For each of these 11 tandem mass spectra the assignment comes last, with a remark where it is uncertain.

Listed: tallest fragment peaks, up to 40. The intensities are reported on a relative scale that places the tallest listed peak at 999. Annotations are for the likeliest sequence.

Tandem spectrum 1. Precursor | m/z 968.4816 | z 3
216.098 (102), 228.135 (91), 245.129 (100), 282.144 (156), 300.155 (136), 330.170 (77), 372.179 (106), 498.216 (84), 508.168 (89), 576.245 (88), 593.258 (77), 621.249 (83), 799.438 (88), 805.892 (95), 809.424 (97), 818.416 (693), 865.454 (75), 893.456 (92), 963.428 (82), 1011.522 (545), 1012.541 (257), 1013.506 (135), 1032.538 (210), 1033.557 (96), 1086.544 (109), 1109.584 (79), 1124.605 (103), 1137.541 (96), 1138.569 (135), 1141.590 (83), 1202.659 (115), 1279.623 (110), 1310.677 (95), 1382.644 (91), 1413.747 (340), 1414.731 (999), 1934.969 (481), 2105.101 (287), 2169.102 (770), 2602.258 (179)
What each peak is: y_18 2169.102; y_8 1032.538; b_5 508.168; b_6 621.249; y_19^2 1141.590; a_6 593.258
Suggested sequence: DGYGDIIP[+15.9949]PDSILHFDVLMLDIWNK as its M+1 isotope
P(correct): 15%
Not ruled out: DGYGDIIPP[+15.9949]DSILHFDVLMLDIWNK as its M+1 isotope (15%); DGYGDIIPPDSILHFDVLM[+15.9949]LDIWNK as its M+1 isotope (15%)
These differ only in where the modification sits.

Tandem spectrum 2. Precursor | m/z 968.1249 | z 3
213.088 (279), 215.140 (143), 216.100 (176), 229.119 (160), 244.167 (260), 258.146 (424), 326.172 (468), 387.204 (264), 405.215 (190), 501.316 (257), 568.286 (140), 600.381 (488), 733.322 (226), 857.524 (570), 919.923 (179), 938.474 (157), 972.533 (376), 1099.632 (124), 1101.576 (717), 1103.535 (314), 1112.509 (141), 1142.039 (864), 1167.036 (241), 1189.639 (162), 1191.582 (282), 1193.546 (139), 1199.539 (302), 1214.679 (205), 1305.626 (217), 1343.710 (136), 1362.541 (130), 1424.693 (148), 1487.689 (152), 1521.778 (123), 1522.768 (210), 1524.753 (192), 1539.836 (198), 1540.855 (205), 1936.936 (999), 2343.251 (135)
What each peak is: y_20^2 1142.039; y_10 1101.576; y_8 857.524; y_5 600.381; internal-PVE 326.172; internal-GSI 258.146; y_9 972.533; y_4 501.316; b_6 733.322; y_11 1214.679; y_14 1539.836; a_2 216.100; y_12 1343.710; b_11 1362.541
Suggested sequence: QDLDFNPDEC[+57.0215]QPVELEDGSIVINVR as its M+1 isotope
P(correct): 90%
Modified residues: carbamidomethylation on C10; Chemical formula: C123H193N33O46S; Explained intensity: 47%; Bonds covered: 10 of 24; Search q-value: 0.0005

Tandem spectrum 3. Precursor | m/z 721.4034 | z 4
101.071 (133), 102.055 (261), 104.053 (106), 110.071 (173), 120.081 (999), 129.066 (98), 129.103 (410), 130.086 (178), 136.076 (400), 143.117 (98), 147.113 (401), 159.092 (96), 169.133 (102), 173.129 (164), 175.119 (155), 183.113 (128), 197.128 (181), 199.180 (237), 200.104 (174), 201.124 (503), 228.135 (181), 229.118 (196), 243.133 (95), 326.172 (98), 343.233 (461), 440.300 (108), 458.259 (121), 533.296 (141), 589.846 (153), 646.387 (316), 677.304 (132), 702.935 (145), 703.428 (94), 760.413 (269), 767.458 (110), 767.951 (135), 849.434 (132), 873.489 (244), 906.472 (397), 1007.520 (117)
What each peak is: Imm-F 120.081; internal-DI-28 201.124; y_3 343.233; y_1-18 129.103; y_1 147.113; y_8 906.472; b_12^2 646.387; Imm-E 102.055; internal-DI 229.118; internal-PV 197.128; y_1-17 130.086; internal-AQ 200.104; b_11^2 589.846; b_13^2 702.935; Imm-Q 101.071; y_4 458.259; y_9 1007.520; b_14^2 767.458; b_4 440.300; Imm-M 104.053; internal-PV-28 169.133; internal-PDI 326.172; internal-LE 243.133
Suggested sequence: RGLIKPDIGIDLLEAQAATGFMIDPVK as its M+1 isotope
P(correct): 90%
Modified residues: none; Chemical formula: C130H217N33O38S; Explained intensity: 67%; Bonds covered: 10 of 26; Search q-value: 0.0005

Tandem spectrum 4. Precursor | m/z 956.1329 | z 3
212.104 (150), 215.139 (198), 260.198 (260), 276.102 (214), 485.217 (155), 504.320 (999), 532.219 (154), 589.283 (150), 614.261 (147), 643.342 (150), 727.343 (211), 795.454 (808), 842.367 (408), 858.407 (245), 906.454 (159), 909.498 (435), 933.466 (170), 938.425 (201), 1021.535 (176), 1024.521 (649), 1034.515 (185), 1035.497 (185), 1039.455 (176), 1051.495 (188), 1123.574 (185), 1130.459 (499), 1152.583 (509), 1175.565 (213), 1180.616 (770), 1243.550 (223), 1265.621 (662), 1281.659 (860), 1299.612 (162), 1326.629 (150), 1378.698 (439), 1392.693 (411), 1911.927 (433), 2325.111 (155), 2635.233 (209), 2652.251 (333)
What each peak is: y_4 504.320; y_12 1281.659; y_7 795.454; y_11 1180.616; y_9 1024.521; y_8 909.498; y_13-17 1392.693; y_23 2652.251; y_2 260.198; b_6 727.343; y_23-17 2635.233; b_2 215.139; y_23^2 1326.629; internal-NP 212.104; internal-PN[+0.9840]NWT 614.261
Suggested sequence: LTPN[+0.9840]NWTLDQC[+57.0215]IQTGVDNPGHPFIK
P(correct): 50%
Not ruled out: LTPNN[+0.9840]WTLDQC[+57.0215]IQTGVDNPGHPFIK (30%)
These differ only in where the modification sits.

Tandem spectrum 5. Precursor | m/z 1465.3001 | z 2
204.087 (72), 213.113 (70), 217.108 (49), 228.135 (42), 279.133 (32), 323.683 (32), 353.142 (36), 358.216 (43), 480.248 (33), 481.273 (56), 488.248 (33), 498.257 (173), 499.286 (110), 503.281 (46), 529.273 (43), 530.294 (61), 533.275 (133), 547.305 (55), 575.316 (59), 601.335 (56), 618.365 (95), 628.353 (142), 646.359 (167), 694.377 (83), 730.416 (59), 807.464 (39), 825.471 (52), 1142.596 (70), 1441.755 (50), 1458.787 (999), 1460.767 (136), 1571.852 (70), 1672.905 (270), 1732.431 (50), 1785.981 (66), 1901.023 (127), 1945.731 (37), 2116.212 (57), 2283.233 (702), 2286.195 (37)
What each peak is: y_13 1458.787; y_21 2283.233; y_15 1672.905; internal-PATLD 498.257; b_7 646.359; b_7-18 628.353; y_17 1901.023; y_14 1571.852; y_16 1785.981; y_7 730.416; y_8-18 825.471; y_13-17 1441.755; y_5 503.281; b_6-18 529.273; internal-LN 228.135
Suggested sequence: LAAFSGVPATLDITLPEELFLNIDAAVK as its M+1 isotope
P(correct): 90%
Modified residues: none; Chemical formula: C136H218N30O41; Explained intensity: 66%; Bonds covered: 8 of 27; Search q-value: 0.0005

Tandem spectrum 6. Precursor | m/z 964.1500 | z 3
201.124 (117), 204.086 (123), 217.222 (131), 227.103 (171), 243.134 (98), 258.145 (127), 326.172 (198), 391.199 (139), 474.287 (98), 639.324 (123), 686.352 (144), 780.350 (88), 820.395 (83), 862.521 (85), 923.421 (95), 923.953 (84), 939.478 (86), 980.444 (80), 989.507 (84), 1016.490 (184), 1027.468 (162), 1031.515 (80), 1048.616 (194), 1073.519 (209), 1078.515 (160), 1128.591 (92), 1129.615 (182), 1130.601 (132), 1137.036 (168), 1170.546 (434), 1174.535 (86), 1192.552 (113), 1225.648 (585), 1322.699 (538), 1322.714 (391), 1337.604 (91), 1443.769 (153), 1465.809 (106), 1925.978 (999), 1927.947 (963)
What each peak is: y_11 1225.648; y_12 1322.699; b_11 1170.546; internal-PEV 326.172; y_21^2 1130.601; y_4 474.287; y_10 1128.591
Suggested sequence: AMGQQP[+15.9949]GEELLPEVAPPPLMTPDVEVK as its M+2 isotope
P(correct): 45%
Not ruled out: AM[+15.9949]GQQPGEELLPEVAPPPLMTPDVEVK as its M+2 isotope (15%)
These differ only in where the modification sits.

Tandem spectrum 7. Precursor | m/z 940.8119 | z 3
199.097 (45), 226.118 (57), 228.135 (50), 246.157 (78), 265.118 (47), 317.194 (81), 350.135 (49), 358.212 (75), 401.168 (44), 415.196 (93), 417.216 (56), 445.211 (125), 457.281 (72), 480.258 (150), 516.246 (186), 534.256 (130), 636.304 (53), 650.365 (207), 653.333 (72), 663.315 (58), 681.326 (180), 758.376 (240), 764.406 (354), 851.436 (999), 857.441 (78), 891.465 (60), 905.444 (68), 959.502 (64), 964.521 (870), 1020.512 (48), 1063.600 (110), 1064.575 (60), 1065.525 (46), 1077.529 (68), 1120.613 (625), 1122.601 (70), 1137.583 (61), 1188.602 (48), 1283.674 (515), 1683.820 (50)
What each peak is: y_8 851.436; y_9 964.521; y_11 1120.613; y_12 1283.674; y_7 764.406; y_6 650.365; b_5-18 516.246; b_6 681.326; y_4 480.258; b_5 534.256; b_4-18 445.211; y_10 1063.600; y_3 317.194; y_2 246.157; internal-FPI 358.212; a_6 653.333; internal-PIFV 457.281; b_8 891.465; b_6-18 663.315; y_8-18^2 417.216; y_16 1683.820; b_3 350.135; b_9-18 1020.512; a_2 265.118; internal-VADD 401.168
Suggested sequence: EYGLAFPIFVADDVYGVISNGLYAAR
P(correct): 75%

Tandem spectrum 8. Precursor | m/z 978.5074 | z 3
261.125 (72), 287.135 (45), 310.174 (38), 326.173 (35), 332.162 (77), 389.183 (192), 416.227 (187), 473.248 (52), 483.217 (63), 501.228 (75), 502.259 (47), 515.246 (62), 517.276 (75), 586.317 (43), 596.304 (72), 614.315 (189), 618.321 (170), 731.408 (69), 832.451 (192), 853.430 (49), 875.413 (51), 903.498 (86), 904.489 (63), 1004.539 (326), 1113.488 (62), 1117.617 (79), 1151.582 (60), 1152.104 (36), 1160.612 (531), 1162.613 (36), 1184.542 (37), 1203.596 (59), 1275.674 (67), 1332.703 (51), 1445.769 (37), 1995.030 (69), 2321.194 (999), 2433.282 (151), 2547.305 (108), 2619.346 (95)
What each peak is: y_22^2 1160.612; y_10 1004.539; y_8 832.451; b_7 614.315; y_4 416.227; y_6 618.321; y_23 2433.282; y_25 2619.346; y_9 903.498; y_11 1117.617; y_5 517.276; b_6 501.228; b_7-18 596.304; y_19 1995.030; y_7 731.408; b_6-18 483.217; y_22-18^2 1151.582; y_13 1332.703; internal-GSAA 287.135; a_7 586.317; y_14 1445.769; y_22-17^2 1152.104; internal-DIP 326.173
Suggested sequence: VGSAADIPLDIGELDLSQLTATLTTPSGR + a sodium ion in place of a proton (+21.982 Da) (site open)
P(correct): 90%

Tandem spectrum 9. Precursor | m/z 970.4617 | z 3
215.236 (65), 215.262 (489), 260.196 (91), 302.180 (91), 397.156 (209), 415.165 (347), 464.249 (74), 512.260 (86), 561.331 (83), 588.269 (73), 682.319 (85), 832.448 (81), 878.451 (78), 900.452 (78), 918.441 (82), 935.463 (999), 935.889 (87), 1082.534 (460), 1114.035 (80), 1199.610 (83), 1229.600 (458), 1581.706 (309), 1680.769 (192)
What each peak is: y_9 935.463; y_10 1082.534; y_11 1229.600; b_4 415.165; b_15 1581.706; b_4-18 397.156; b_16 1680.769; y_2 260.196; y_5 561.331; y_9-17 918.441; y_8 878.451
Suggested sequence: C[+39.9949]ASLVC[+57.0215]VLLSHGDEGVFFGTDTSVDLK
P(correct): 35%

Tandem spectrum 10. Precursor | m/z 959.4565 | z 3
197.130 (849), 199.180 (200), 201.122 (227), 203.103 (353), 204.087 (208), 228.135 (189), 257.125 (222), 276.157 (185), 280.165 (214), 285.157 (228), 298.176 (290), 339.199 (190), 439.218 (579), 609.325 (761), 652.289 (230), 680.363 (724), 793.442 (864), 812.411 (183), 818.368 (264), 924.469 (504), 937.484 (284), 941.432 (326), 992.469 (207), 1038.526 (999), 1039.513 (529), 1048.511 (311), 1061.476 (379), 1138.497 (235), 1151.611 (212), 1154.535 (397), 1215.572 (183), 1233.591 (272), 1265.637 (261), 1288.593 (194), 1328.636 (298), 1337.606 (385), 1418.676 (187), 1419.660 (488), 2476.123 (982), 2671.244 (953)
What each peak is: y_9 1038.526; y_22 2476.123; y_7 793.442; internal-PV 197.130; y_5 609.325; y_6 680.363; y_3 439.218; y_8 924.469; b_2 203.103; internal-TPV 298.176; y_11 1265.637; y_20^2 1138.497; internal-VT 201.122; internal-TPV-18 280.165; y_10 1151.611; internal-NL 228.135; y_2 276.157
Suggested sequence: TTPVTVGYHC[+57.0215]M[+15.9949]STASNLNMLAGIYEK as its M+2 isotope
P(correct): 90%
Modified residues: carbamidomethylation on C10 and oxidation on M11; Chemical formula: C123H196N32O41S3; Explained intensity: 54%; Bonds covered: 12 of 25; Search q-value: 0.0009

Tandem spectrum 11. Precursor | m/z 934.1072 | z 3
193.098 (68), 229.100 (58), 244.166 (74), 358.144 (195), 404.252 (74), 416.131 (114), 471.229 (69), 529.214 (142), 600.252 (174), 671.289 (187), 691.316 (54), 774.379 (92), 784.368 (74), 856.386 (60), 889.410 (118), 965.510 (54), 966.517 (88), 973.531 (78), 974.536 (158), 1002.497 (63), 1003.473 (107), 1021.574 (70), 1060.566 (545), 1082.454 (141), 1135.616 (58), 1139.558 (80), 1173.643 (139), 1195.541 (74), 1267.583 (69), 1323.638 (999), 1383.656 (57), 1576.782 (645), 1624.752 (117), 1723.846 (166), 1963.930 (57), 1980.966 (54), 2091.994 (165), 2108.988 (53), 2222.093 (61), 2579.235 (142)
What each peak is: y_12 1323.638; y_15 1576.782; internal-PME 358.144; y_16 1723.846; y_19-17 2091.994; y_23 2579.235; y_8 889.410; y_7 774.379; y_10 1139.558; y_2 244.166; internal-PMEI 471.229; a_2 193.098; y_9 1002.497; y_20 2222.093; internal-PM 229.100; y_18-17 1963.930; b_6 691.316; y_18 1980.966; y_19 2108.988
Suggested sequence: GYPMEIQQEFPGVPSHLDAAVEC[+57.0215]PK as its M+1 isotope
P(correct): 98%
Modified residues: carbamidomethylation on C23; Chemical formula: C124H187N31O39S2; Explained intensity: 55%; Bonds covered: 12 of 24; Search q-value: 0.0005

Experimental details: The biological source of the sample is Danio rerio. Protein digestion was performed with trypsin. The measurements were made on Q Exactive HF. Peaks come from MaxQuant's processed lists, in which most multiply charged fragments are given as 1+.